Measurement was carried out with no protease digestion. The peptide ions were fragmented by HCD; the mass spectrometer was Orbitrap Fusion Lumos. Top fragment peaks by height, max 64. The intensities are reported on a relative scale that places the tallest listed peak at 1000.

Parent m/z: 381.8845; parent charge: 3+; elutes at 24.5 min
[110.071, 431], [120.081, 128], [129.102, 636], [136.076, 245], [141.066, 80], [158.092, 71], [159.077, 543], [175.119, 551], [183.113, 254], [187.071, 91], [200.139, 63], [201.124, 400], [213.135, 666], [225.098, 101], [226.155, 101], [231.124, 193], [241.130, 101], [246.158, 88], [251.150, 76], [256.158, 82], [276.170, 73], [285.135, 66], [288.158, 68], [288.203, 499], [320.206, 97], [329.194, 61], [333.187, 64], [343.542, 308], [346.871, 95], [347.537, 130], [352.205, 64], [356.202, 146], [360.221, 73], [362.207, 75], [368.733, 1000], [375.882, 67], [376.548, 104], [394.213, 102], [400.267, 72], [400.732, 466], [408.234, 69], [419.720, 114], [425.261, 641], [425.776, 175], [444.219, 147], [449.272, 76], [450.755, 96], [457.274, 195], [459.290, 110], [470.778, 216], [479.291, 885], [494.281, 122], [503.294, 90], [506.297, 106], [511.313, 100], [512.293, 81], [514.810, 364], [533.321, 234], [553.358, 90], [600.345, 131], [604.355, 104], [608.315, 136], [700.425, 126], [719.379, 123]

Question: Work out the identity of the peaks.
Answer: y1 +R at 175.119, y2 +L at 288.203, y3 +H at 425.261, y3++ at 213.135, y4 +K at 553.358, y5 +F at 700.425, y7++ +TR at 479.291, y8++ +A at 514.810, y8+++ at 343.542, b2 +DA at 187.071, b4 +TR at 444.219, b6 +FK at 719.379, y1-NH3 at 158.092, y3-NH3 at 408.234, y7-NH3++ at 470.778, y8-NH3++ at 506.297, b7-H2O++ at 419.720, a2 at 159.077, p-H2O+++ at 375.882, int(HL) at 251.150, int(FK) at 276.170, int(ATR) at 329.194, int(TRFK) at 533.321, imm(H) at 110.071, imm(F) at 120.081

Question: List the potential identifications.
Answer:
* DATRFKHLR	secure